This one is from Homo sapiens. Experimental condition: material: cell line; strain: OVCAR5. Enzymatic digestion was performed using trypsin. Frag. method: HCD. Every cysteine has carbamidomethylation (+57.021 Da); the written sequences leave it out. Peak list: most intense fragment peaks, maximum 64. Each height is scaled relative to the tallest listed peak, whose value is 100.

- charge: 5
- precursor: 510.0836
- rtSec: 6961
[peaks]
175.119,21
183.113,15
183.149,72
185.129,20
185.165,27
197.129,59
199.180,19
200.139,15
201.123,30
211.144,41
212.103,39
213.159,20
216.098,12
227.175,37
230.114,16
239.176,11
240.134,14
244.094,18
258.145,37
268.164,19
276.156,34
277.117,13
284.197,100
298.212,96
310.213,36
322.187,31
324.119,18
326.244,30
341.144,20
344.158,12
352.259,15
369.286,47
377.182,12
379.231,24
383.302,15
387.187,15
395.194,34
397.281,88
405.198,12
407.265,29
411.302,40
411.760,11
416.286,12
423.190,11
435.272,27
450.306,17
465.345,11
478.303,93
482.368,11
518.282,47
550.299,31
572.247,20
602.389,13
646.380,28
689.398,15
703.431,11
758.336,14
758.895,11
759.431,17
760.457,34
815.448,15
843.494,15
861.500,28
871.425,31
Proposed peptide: VPIPAPNEVLNDRKEDIKLEEK
P(correct): 0.99
Modified residues: none; Elemental formula: C112H188N30O37; Matched intensity: 27%; Bond coverage: 11 of 21; From protein: pre-mRNA 3' end processing protein WDR33 (WDR33, Q9C0J8); Residues: 513-534
Fragment annotation: {"197.129": "b2", "258.145": "y2-18", "276.156": "y2", "310.213": "b3", "341.144": "PNE internal", "379.231": "PIPA internal", "387.187": "y3-18", "405.198": "y3", "407.265": "b4", "450.306": "a5", "478.303": "b5", "518.282": "y4", "646.380": "y5", "689.398": "b7", "758.895": "y12^2", "815.448": "y13^2"}